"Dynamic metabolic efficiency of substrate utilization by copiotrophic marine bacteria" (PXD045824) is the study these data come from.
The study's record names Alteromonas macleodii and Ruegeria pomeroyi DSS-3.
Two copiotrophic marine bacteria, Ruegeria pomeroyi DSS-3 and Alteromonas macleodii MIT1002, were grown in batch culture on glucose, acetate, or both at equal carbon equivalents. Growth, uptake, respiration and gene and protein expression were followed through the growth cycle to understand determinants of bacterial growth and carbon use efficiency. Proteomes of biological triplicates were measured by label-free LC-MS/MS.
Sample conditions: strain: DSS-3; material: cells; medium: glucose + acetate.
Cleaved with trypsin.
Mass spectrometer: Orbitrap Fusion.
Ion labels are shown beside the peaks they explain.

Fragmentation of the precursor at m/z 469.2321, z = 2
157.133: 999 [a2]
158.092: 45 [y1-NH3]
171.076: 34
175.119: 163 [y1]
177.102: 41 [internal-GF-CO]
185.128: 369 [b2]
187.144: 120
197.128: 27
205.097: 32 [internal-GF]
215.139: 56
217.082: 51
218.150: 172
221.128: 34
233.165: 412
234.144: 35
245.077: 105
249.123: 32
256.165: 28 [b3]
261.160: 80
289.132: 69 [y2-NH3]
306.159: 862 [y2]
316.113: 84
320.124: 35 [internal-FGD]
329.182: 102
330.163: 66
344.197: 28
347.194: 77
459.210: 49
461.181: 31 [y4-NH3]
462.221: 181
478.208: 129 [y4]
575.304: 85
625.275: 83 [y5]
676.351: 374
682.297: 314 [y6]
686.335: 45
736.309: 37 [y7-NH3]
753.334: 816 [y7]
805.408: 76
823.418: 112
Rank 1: AIAGFGDMR
Est. probability: 99%
Elemental formula: C40H64N12O12S
Protein match: Elongation factor G (SPO3533, Q5LMN0)
Position in protein: 292-300
Order taken from the database: A1-I2, G6-D7
Probably co-isolated: LFTIDEAK (2+, m/z 468.76): y2 (218.150); b2 (261.160); y3 (347.194); y4 (462.221); y5 (575.304); y6 (676.351); y7 (823.418)